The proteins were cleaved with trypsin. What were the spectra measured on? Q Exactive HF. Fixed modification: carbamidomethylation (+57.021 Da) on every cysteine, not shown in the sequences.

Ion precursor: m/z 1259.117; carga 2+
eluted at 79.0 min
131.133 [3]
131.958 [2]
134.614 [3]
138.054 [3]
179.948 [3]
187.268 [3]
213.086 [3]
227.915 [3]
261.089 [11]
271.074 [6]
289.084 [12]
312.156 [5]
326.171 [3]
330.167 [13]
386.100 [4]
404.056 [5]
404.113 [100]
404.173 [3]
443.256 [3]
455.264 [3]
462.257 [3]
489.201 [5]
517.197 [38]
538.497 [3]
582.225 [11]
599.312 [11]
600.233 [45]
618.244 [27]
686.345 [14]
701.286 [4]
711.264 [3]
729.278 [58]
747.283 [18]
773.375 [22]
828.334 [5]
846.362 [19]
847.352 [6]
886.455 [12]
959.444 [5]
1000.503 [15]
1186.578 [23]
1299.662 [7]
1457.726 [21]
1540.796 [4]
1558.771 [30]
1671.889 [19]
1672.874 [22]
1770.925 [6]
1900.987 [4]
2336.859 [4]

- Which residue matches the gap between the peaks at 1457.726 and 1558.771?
  The peaks are 101.045 apart, matching threonine (T) with residue mass 101.048.

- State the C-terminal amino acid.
  K, that is, lysine.

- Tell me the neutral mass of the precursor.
  It comes to 2516.219 Da, via (m/z − 1.00728) × 2.

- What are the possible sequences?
  (+26)-DM(ox)DLTEVITGTLWNLSSHDSIK (0.90)

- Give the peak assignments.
  462.257 is y(4), 599.312 is y(5), 686.345 is y(6), 773.375 is y(7), 886.455 is y(8), 1000.503 is y(9), 1186.578 is y(10), 1299.662 is y(11), 1457.726 is y(13), 1558.771 is y(14), 1671.889 is y(15), 1770.925 is y(16), 289.084 is b(2), 404.113 is b(3), 517.197 is b(4), 618.244 is b(5), 747.283 is b(6), 846.362 is b(7), 959.444 is b(8), 1540.796 is y(14)-H2O, 271.074 is b(2)-H2O, 386.100 is b(3)-H2O, 600.233 is b(5)-H2O, 729.278 is b(6)-H2O, 828.334 is b(7)-H2O, 261.089 is a(2), 489.201 is a(4), 312.156 is int DLT-H2O, 330.167 is int DLT

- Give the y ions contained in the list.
  y4, y5, y6, y7, y8, y9, y10, y11, y13, y14, y15 and y16.

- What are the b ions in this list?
  b2, b3, b4, b5, b6, b7 and b8.

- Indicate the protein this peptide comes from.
  Catenin delta-1 (CTNND1, O60716), residues 465 to 486.

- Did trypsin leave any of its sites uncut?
  Count: 0.